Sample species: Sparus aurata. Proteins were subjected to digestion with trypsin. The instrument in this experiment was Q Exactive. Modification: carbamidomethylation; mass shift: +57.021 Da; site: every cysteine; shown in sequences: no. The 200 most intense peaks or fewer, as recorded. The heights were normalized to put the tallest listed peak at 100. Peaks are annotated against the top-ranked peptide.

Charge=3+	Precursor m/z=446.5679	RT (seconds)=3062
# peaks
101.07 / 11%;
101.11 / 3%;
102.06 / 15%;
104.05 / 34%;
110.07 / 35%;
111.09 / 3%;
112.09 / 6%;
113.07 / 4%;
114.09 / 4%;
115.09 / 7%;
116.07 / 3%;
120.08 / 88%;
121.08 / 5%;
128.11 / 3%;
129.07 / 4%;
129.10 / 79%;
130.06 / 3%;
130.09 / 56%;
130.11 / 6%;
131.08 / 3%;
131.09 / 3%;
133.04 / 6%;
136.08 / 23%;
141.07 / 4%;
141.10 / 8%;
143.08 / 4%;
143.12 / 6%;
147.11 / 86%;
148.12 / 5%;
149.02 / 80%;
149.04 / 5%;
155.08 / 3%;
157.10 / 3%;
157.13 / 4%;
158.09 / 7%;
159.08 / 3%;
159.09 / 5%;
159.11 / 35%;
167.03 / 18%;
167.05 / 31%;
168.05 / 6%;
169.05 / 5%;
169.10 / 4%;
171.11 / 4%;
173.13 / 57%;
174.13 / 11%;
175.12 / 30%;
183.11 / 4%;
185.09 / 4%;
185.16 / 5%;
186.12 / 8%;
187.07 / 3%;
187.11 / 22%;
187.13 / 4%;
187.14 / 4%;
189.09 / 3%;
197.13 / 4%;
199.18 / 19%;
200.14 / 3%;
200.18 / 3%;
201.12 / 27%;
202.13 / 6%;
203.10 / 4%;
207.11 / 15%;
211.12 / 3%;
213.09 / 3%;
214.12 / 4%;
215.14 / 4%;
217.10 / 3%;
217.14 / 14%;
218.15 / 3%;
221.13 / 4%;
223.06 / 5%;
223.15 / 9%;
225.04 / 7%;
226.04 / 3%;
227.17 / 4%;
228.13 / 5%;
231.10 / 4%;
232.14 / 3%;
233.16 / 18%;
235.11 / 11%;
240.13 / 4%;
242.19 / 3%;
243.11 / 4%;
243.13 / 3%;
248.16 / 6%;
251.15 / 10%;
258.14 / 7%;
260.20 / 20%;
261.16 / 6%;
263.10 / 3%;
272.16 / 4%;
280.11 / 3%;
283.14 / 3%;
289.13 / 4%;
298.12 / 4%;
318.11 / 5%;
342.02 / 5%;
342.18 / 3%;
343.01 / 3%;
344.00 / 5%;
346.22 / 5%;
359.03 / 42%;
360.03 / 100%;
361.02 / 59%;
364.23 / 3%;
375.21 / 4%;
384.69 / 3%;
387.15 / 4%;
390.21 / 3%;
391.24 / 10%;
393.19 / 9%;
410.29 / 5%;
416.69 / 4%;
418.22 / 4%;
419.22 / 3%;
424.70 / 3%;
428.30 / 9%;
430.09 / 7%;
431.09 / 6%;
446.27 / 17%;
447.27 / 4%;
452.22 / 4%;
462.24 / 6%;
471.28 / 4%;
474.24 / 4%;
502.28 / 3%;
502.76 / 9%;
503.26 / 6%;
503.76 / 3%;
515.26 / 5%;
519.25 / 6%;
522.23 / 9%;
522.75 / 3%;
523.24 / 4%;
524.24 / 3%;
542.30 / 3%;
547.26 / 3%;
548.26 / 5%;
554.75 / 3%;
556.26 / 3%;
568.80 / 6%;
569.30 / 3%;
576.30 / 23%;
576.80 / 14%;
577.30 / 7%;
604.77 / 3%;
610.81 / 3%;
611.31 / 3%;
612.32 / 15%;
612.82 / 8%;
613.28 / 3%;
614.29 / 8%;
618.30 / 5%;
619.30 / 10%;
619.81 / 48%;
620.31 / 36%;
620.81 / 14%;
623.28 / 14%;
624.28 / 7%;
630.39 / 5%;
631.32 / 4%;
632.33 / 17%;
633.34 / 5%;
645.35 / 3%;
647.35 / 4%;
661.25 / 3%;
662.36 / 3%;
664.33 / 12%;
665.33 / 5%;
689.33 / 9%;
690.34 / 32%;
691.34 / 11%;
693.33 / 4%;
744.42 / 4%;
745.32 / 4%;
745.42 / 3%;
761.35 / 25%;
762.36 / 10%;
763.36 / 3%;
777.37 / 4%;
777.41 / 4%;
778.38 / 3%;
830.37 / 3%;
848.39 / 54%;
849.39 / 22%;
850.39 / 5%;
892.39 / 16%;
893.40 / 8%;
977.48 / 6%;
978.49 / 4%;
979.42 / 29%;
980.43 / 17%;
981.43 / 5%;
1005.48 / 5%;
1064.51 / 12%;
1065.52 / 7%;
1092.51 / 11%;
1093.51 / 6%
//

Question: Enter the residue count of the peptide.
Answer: Length: 12 residues.

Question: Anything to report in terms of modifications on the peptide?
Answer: Negative.

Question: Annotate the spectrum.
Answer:
147.11	y1 +K
260.20	y2 +I
391.24	y3 +M
777.37	y7
502.76	y9(2+) +AR
576.30	y10(2+) +F
619.81	y11(2+) +S
187.11	b2 +VS
129.10	y1-18
130.09	y1-17
242.19	y2-18
610.81	y11-18(2+)
169.10	b2-18
159.11	a2
375.21	int(FAR)
387.15	int(PSSD)
462.24	int(SFAR)
101.11	K immonium
104.05	M immonium
112.09	R-17 immonium
120.08	F immonium
121.08	F immonium 13C
130.11	y1-18 13C
131.09	y1-17 13C
148.12	y1 13C
503.26	y9(2+) 13C
503.76	y9(2+) 13C2
576.80	y10(2+) 13C
577.30	y10(2+) 13C2
611.31	y11-18(2+) 13C
620.31	y11(2+) 13C
620.81	y11(2+) 13C2
778.38	y7 13C

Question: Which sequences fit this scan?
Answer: VSFARPSSDMIK
Estimated confidence: 99%

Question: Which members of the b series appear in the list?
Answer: b2.

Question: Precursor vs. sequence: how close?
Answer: Error +0.7 ppm vs. calculated m/z 446.5676.

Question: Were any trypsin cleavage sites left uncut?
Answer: None were missed.